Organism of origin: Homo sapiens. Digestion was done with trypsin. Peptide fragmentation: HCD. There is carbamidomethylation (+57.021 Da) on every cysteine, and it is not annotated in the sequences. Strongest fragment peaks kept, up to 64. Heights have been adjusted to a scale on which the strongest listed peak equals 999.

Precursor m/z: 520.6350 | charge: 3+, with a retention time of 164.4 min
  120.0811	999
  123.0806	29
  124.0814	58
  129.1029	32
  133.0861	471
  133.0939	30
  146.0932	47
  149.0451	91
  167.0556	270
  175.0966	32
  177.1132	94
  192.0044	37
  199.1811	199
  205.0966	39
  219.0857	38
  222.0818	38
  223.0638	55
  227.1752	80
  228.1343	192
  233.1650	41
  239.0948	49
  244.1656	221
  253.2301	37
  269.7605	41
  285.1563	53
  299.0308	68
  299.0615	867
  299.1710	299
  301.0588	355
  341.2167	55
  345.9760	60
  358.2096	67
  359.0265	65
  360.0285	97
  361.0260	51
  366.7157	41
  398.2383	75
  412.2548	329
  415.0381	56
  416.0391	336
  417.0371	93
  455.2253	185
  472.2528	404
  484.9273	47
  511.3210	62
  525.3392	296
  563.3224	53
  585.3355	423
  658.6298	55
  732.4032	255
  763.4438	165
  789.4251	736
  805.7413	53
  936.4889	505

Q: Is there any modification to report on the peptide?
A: Negative.

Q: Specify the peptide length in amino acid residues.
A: Number of residues: 14.

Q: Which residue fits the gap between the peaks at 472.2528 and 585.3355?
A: The residue mass of leucine or isoleucine (L/I) is 113.0841, which matches the gap of 113.0827.

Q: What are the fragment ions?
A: 120.08 is imm(F) | 129.10 is y1-H2O | 199.18 is a2 | 205.10 is int FG | 227.18 is b2 | 228.13 is int LN | 244.17 is y2 | 285.16 is int NAV | 299.17 is int LNA | 341.22 is int ILN | 358.21 is y3 | 398.24 is int LNAV | 412.25 is int ILNA | 455.23 is y4-NH3 | 472.25 is y4 | 525.34 is b5 | 585.34 is y5 | 732.40 is y6 | 789.43 is y7 | 936.49 is y8

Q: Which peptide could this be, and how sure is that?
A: IILNAVFGFINNPK (99%)

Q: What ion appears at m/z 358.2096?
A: m/z 358.2096 is labelled y3, which refers to the last 3 residues (NPK), charge 1+.

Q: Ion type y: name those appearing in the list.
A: y2, y3, y4, y5, y6, y7 and y8.